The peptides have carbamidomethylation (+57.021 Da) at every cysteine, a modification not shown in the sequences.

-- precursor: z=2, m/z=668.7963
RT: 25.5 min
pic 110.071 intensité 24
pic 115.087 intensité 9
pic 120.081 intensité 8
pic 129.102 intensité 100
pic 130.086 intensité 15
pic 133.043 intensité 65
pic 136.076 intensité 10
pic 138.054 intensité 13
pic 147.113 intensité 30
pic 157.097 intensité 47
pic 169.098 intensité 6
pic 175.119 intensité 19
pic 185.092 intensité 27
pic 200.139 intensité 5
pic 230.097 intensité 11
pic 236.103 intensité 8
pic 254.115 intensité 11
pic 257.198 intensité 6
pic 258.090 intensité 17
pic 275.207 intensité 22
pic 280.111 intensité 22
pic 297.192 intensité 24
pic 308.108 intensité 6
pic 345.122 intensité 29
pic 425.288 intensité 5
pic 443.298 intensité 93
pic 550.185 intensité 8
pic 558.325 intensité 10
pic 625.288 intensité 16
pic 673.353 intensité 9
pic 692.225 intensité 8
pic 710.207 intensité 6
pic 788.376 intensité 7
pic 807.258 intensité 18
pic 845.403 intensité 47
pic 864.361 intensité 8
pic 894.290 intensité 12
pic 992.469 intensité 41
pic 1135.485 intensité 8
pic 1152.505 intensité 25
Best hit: SPCFGDDDPAKK
Reliability: almost certain
Chemical formula: C56H85N15O21S | Error: +1.1 ppm | Bond coverage: 10 of 11 | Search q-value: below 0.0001 | Species: Oryctolagus cuniculus | Order not shown by the fragments: P9-A10
Peak annotations:
- 129.102: y1-18
- 443.298: y4
- 133.043: imm. C(cam)
- 845.403: y8
- 157.097: a2
- 992.469: y9
- 147.113: y1
- 345.122: b3
- 185.092: b2
- 1152.505: y10
- 297.192: internal-PAK
- 280.111: internal-CF-28
- 275.207: y2
- 258.090: internal-PC
- 625.288: y11(2+)
- 130.086: y1-17
- 894.290: b8
- 230.097: internal-PC-28
- 558.325: y5
- 673.353: y6
- 120.081: imm. F
- 1135.485: y10-17
- 788.376: y7
- 169.098: internal-PA
- 308.108: internal-CF
- 257.198: y2-18
- 200.139: internal-AK
- 425.288: y4-18

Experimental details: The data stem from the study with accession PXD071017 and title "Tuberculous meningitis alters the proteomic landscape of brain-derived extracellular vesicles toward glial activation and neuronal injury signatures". Organism of origin: Oryctolagus cuniculus. Experimental condition: material: brain-derived extracellular vesicles. Proteins were cut into peptides with trypsin. Acquisition was done on Orbitrap Exploris 240.